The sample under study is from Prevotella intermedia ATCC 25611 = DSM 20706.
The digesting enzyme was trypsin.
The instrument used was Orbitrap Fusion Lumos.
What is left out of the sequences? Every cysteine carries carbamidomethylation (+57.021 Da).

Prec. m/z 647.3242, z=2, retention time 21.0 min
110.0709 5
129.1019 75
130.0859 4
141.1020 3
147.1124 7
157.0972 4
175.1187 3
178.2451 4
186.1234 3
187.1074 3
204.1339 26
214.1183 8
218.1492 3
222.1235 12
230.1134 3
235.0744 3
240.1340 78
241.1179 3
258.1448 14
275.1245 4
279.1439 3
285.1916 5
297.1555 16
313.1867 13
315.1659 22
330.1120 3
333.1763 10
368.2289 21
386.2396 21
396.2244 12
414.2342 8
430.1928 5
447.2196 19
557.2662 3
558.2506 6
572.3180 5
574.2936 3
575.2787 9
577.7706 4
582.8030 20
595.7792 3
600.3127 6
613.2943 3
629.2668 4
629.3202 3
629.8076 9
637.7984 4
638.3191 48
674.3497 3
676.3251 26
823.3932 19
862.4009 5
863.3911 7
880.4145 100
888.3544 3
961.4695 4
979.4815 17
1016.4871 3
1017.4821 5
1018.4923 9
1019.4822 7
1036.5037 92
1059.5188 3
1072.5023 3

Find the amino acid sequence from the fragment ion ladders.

The precursor sits at m/z 647.3242 with charge 2+, so the neutral mass is 1292.634 Da.

The y-ion series, read from the C-terminus, with a start of 19.018 (water plus a proton):
y1 147.1124: +128.0946 = K
y2 204.1339: +57.0215 = G
y3 333.1763: +129.0424 = E
y4 447.2196: +114.0433 = N
y5 575.2787: +128.0591 = Q
y6 676.3251: +101.0464 = T
y7 823.3932: +147.0681 = F
y8 880.4145: +57.0213 = G
y9 979.4815: +99.0670 = V
y10 1036.5037: +57.0222 = G
The whole peptide (MH+) lies 257.14 above the last y ion, matching a gap that fits E + K, or R + T (order open)

The b series is read from the N-terminus and starts from a proton (1.007):
b2 258.1448: +257.1375 = a gap that fits E + K, or R + T (order open)
b3 315.1659: +57.0211 = G
b4 414.2342: +99.0683 = V
b? 961.4695: +547.2353 = an unread stretch
Going from the last b ion to the whole peptide (MH+ minus water): 314.16 = a gap that fits K + W (order open)

Partial sequence: <257.1375>GVGFTQNEGK.

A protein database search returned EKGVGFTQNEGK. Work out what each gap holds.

EK accounts for the 257.1375 gap (calc. 257.138).
Whole peptide: calculated 1292.636 Da, measured 1292.634.

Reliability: 0.99
Peak assignments:
880.4145	y8
1036.5037	y10
240.1340	b2-H2O
129.1019	y1-H2O
638.3191	parent-H2O 2+
676.3251	y6
204.1339	y2
315.1659	b3
386.2396	a4
582.8030	y11 2+
823.3932	y7
447.2196	y4
979.4815	y9
297.1555	b3-H2O
258.1448	b2
396.2244	b4-H2O
333.1763	y3
1018.4923	y10-H2O
575.2787	y5
414.2342	b4
214.1183	internal GVG
1019.4822	y10-NH3
147.1124	y1
863.3911	y8-NH3
600.3127	b6-H2O
558.2506	y5-NH3
285.1916	internal KGV
862.4009	y8-H2O
430.1928	y4-NH3
157.0972	internal GV
130.0859	y1-NH3
961.4695	b9
187.1074	y2-NH3
186.1234	y2-H2O
557.2662	y5-H2O
1072.5023	b10-H2O
574.2936	y11-NH3 2+
230.1134	internal TQ
241.1179	b2-NH3